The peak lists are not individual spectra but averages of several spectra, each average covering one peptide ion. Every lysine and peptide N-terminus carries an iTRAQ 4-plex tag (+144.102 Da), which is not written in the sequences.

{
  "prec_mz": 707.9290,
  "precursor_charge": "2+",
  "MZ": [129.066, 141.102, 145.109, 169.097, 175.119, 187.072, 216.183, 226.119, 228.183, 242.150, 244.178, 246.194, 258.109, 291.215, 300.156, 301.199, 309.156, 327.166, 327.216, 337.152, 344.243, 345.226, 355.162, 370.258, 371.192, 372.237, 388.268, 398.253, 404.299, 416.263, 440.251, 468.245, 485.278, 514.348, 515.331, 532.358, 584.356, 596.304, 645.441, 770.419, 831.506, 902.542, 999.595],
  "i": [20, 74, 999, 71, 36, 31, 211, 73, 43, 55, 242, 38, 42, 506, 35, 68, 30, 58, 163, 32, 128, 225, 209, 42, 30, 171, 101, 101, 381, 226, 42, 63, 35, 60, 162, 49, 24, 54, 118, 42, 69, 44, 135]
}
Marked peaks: 291.215: y1 +K; 404.299: y2 +L; 532.358: y3 +Q; 645.441: y4 +L; 831.506: y6 +GE; 902.542: y7 +A; 999.595: y8 +P; 244.178: b1 +V; 345.226: b2 +T; 416.263: b3 +A; 584.356: b5 +PA; 770.419: b7 +GE; 514.348: y3-H2O; 515.331: y3-NH3; 327.216: b2-H2O; 398.253: b3-H2O; 216.183: a1; 388.268: a3; 129.066: internal AG; 141.102: internal AP-CO; 169.097: internal AP; 187.072: internal GE; 226.119: internal PAG; 242.150: internal LQ; 258.109: internal AGE; 300.156: internal GEL; 355.162: internal PAGE; 371.192: internal ELQ; 468.245: internal PAGEL; 596.304: internal PAGELQ; 145.109: cleaved tag
Matches:
#1 VTAPAGELQLK	99%
Chemical formula: C58[13C]6H111N15[15N]2O18 | Matched intensity: 86% | Residues whose order the peaks leave open: G6-E7

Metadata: In terms of species, the sample is from Arabidopsis thaliana. Ions fragmented via HCD.